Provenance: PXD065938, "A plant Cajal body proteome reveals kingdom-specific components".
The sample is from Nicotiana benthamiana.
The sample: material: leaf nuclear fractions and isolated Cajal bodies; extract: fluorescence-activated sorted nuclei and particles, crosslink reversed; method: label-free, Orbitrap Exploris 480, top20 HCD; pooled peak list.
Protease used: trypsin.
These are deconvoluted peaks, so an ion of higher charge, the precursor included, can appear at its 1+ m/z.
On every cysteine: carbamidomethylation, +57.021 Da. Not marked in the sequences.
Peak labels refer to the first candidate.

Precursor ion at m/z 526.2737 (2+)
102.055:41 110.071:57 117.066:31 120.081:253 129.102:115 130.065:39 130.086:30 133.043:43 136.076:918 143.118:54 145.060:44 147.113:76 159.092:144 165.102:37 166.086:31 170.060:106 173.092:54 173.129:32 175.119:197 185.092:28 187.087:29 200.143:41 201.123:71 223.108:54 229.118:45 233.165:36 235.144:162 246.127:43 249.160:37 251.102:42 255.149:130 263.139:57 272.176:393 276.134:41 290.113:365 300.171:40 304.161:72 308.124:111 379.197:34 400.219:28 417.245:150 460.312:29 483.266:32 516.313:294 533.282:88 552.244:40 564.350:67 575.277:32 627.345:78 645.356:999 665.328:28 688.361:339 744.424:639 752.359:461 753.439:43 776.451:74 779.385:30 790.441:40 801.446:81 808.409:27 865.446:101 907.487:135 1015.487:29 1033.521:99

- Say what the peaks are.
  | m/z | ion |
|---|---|
| 645.356 | y(5) |
| 136.076 | Y immonium |
| 744.424 | y(6) |
| 290.113 | b(3)-H2O |
| 516.313 | y(4) |
| 175.119 | y(1) |
| 235.144 | internal YV-CO |
| 417.245 | y(3) |
| 907.487 | y(7) |
| 308.124 | b(3) |
| 627.345 | y(5)-H2O |
| 304.161 | y(2) |
| 201.123 | internal VE-CO |
| 263.139 | internal YV |
| 223.108 | internal SY-CO |
| 229.118 | internal VE |
| 145.060 | b(2) |
| 251.102 | internal SY |
| 102.055 | E immonium |
| 117.066 | a(2) |
| 400.219 | y(3)-NH3 |

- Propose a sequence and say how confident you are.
  GSYVEVLER
Probability correct: 99%

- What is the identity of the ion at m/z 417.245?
  The m/z 417.245 peak is y(3), meaning the last 3 residues (LER), charge 1+.